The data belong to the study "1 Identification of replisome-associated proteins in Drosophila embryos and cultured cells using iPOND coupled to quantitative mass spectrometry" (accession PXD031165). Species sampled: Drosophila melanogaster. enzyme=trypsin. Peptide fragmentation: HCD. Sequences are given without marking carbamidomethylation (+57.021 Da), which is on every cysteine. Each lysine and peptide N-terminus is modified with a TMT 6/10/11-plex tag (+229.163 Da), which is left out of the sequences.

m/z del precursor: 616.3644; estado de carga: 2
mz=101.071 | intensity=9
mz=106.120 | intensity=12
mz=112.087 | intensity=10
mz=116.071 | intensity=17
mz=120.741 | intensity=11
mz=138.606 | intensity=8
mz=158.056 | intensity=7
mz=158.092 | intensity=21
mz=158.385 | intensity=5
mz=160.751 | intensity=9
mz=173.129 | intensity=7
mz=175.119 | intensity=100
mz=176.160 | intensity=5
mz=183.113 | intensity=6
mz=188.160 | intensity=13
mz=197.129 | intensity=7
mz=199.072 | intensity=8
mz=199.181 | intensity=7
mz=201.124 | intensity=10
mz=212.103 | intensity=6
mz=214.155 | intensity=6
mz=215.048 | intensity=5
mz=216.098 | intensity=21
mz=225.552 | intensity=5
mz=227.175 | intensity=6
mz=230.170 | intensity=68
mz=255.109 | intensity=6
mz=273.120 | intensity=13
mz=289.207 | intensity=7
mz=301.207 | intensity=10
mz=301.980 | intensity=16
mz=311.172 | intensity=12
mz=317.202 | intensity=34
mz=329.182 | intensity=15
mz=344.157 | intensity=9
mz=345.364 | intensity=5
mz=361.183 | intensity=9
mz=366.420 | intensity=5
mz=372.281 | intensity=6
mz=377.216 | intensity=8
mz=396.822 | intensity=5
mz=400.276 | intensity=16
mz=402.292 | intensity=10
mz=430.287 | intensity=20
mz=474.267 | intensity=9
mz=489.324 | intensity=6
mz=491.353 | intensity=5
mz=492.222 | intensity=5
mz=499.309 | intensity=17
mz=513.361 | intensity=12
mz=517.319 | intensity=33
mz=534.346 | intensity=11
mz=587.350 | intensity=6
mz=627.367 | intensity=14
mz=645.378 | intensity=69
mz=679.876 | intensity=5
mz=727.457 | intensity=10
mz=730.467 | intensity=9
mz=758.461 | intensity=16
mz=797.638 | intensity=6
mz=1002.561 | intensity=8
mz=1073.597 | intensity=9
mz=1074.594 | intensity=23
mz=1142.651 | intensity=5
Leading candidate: SLSQILADR
Probability: 99%
Other candidates: none
Elemental formula: C50[13C]4H95N14[15N]O17
Precursor error: +0.6 ppm
Species: Drosophila melanogaster
Observed mass: 1230.714 Da
Order not shown by the fragments: A7-D8
What each peak is: 101.071 (imm Q) | 112.087 (imm R-NH3) | 158.092 (y1-NH3) | 173.129 (LS-CO internal) | 175.119 (y1) | 183.113 (LS-H2O internal) | 199.181 (IL-CO internal) | 201.124 (LS internal) | 216.098 (SQ internal) | 227.175 (IL internal) | 230.170 (intact tag) | 273.120 (y2-NH3) | 289.207 (a1) | 311.172 (LSQ-H2O internal) | 317.202 (b1) | 329.182 (LSQ internal) | 344.157 (y3-NH3) | 361.183 (y3) | 402.292 (a2) | 430.287 (b2) | 474.267 (y4) | 489.324 (a3) | 499.309 (b3-H2O) | 517.319 (b3) | 587.350 (y5) | 627.367 (b4-H2O) | 645.378 (b4) | 730.467 (a5) | 758.461 (b5)